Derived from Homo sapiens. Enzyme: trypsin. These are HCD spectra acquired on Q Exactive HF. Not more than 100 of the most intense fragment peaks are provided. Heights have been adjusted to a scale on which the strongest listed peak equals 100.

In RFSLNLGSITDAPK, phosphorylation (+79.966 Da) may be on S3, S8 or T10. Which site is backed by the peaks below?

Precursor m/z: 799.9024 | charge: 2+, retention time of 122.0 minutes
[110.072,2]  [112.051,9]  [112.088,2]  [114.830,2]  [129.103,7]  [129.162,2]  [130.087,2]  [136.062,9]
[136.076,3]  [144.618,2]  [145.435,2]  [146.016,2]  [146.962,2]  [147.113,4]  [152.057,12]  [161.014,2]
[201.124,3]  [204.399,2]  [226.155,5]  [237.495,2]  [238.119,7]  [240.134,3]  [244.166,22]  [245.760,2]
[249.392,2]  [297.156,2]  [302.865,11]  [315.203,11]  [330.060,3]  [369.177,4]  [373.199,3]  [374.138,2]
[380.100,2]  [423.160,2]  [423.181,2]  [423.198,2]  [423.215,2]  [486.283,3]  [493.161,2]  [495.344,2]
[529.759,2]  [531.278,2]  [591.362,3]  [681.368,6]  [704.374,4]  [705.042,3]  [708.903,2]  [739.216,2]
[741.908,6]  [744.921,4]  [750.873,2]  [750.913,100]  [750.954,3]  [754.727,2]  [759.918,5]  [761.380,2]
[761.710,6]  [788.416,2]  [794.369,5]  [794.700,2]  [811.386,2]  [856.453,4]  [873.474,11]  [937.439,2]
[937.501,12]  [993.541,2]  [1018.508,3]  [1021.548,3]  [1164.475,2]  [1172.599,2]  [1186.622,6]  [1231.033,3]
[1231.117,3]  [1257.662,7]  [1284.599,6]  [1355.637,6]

The modification lies on S3, hence RFS[Phospho]LNLGSITDAPK. When tested against y8 at 788.416 and b6 at 811.386, the placement at S3 holds and the placement at S8 does not. Supporting ion data: y5 at 531.278, y8 at 788.416 and b6 at 811.386. Fit: S3, not T10.

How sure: 0.99
Peaks accounted for:
112.088  immonium R-17
129.103  y1-18
130.087  y1-17
147.113  y1
201.124  internal SI
226.155  y2-18
244.166  y2
315.203  y3
373.199  b3-98
486.283  b4-98
531.278  y5
750.913  prec-98(2+)
788.416  y8
811.386  b6
1186.622  b11-98
1257.662  b12-98
1284.599  b11
1355.637  b12